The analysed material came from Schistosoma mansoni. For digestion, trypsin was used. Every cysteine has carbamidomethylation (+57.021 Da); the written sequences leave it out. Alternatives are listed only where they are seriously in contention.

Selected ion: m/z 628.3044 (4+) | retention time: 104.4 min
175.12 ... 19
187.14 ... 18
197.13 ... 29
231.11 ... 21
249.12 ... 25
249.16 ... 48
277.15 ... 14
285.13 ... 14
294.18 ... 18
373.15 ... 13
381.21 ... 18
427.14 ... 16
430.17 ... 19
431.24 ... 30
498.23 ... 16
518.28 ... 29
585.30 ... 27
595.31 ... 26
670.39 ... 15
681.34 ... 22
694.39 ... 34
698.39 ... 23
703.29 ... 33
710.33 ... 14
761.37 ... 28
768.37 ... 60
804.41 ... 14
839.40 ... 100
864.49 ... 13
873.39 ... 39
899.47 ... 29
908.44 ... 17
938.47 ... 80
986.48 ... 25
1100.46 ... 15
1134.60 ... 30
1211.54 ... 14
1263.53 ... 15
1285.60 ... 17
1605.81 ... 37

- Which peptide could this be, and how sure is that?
  IYECHIGISSSEPVVASYSHFK
Assignment confidence: confident

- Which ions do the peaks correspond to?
  197.13 = int PV; 249.16 = a2; 277.15 = b2; 294.18 = y2; 427.14 = int ECH; 431.24 = y3; 518.28 = y4; 681.34 = y5; 703.29 = b5; 768.37 = y6; 839.40 = y7; 873.39 = b7; 938.47 = y8; 986.48 = b8; 1134.60 = y10